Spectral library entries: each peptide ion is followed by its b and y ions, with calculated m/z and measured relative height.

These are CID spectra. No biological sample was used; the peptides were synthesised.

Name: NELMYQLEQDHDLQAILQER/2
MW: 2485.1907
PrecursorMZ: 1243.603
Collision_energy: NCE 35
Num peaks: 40
357.18 7 b3
432.22 15 y3
488.22 7 b4
545.30 58 y4
651.28 6 b5
658.39 30 y5
669.34 1 y11++
729.43 54 y6
733.37 2 y12++
779.34 8 b6
797.89 3 y13++
815.36 1 b13++
854.44 9 y14++
857.48 48 y7
892.42 13 b7
914.91 2 b15++
918.47 7 y15++
970.57 100 y8
971.45 61 b16++
1000.00 54 y16++
1021.47 10 b8
1065.52 40 y17++
1085.59 64 y9
1122.06 51 y18++
1149.52 6 b9
1186.58 9 y19++
1222.65 93 y10
1264.55 8 b10
1337.68 60 y11
1401.61 21 b11
1465.74 52 y12
1516.64 41 b12
1594.78 66 y13
1629.72 20 b13
1707.87 42 y14
1757.78 24 b14
1828.82 16 b15
1835.92 11 y15
1941.90 23 b16
1998.99 12 y16

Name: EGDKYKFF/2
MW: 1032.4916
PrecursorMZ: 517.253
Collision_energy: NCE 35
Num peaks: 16
166.09 46 y1
302.10 4 b3
313.15 91 y2
361.18 7 b6++
366.71 32 y5++
424.22 12 y6++
430.19 19 b4
434.71 81 b7++
441.25 19 y3
452.73 100 y7++
593.26 14 b5
604.31 37 y4
721.35 40 b6
732.41 11 y5
847.43 4 y6
868.42 26 b7

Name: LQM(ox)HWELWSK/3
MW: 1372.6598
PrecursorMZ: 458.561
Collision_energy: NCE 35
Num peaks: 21
234.14 3 y2
242.15 10 b2
263.63 2 b4++
356.67 3 b5++
389.19 1 b3
420.22 5 y3
421.19 7 b6++
424.72 12 y6++
477.73 2 b7++
493.25 5 y7++
526.24 9 b4
533.31 10 y4
566.77 100 y8++
570.77 2 b8++
614.28 4 b9++
630.80 23 y9++
662.35 7 y5
712.32 1 b5
841.37 1 b6
848.43 4 y6
954.45 1 b7

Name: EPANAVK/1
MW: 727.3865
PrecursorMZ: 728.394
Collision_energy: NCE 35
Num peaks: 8
298.14 1 b3
317.22 5 y3
412.18 1 b4
431.26 13 y4
483.22 9 b5
502.30 16 y5
582.29 37 b6
599.35 100 y6

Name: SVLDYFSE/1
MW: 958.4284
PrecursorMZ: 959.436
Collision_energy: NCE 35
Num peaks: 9
382.16 5 y3
415.22 9 b4
545.22 13 y4
578.28 36 b5
660.25 12 y5
725.35 100 b6
773.34 39 y6
812.38 60 b7
872.40 1 y7

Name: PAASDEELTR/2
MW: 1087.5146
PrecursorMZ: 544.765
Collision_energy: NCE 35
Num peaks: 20
169.10 14 b2
175.12 2 y1
240.13 15 b3
276.17 5 y2
327.17 5 b4
389.25 9 y3
425.20 2 y7++
442.19 21 b5
460.72 2 y8++
496.24 2 y9++
518.29 14 y4
571.24 3 b6
647.34 34 y5
700.28 5 b7
762.36 23 y6
813.36 4 b8
849.39 48 y7
914.41 2 b9
920.43 100 y8
991.47 31 y9

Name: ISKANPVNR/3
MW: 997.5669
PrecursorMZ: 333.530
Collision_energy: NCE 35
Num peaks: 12
175.12 1 y1
201.12 2 b2
243.15 10 y4++
289.16 11 y2
306.18 4 b6++
355.71 3 b7++
388.23 2 y3
400.26 10 b4
412.73 1 b8++
443.25 100 y8++
485.28 3 y4
514.30 2 b5

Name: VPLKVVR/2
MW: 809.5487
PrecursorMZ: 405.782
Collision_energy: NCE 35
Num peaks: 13
175.12 3 y1
197.13 4 b2
251.18 1 y4++
274.19 2 y2
307.72 5 y5++
310.21 2 b3
356.25 100 y6++
373.26 10 y3
438.31 2 b4
501.35 24 y4
614.43 14 y5
636.44 1 b6
711.49 5 y6

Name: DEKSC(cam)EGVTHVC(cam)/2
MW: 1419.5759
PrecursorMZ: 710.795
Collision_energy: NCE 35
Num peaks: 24
278.12 11 y2
336.66 4 y6++
373.17 4 b3
415.18 13 y3
460.20 7 b4
503.71 1 b9++
516.22 26 y4
572.24 27 b10++
588.76 40 y10++
615.29 6 y5
620.23 5 b5
621.77 61 b11++
653.28 100 y11++
672.31 31 y6
749.28 13 b6
801.36 12 y7
806.30 2 b7
905.37 17 b8
961.39 21 y8
1006.41 9 b9
1048.42 56 y9
1143.47 19 b10
1176.51 2 y10
1242.54 7 b11

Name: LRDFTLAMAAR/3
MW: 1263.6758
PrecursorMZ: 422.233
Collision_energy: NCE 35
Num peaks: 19
175.12 6 y1
224.62 22 y4++
246.16 22 y2
260.14 50 y5++
316.68 17 y6++
317.19 83 y3
373.71 61 b6++
409.23 67 b7++
448.23 100 y4
474.75 67 b8++
510.27 28 b9++
519.27 100 y5
532.29 17 b4
545.79 17 b10++
576.30 72 y10++
632.35 11 y6
633.34 22 b5
746.42 28 b6
817.46 11 b7

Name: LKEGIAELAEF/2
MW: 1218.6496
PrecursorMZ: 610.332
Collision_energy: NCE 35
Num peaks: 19
242.19 13 b2
295.13 15 y2
366.17 10 y3
371.23 9 b3
428.25 14 b4
463.27 6 b9++
479.25 19 y4
527.79 42 b10++
541.33 44 b5
553.79 6 y10++
679.33 27 y6
741.41 54 b7
792.41 10 y7
849.44 4 y8
854.50 55 b8
925.54 100 b9
978.48 36 y9
1054.58 81 b10
1106.57 4 y10

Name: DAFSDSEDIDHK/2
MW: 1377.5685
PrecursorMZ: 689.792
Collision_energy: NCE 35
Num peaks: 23
284.17 16 y2
334.14 14 b3
399.20 13 y3
421.17 6 b4
422.20 3 y7++
479.71 3 y8++
512.28 19 y4
523.23 19 y9++
536.20 6 b5
596.76 100 y10++
623.23 9 b6
627.31 15 y5
632.28 36 y11++
752.27 4 b7
756.35 11 y6
843.38 40 y7
867.30 13 b8
958.41 35 y8
980.38 8 b9
1045.44 70 y9
1095.41 7 b10
1192.51 7 y10
1232.47 9 b11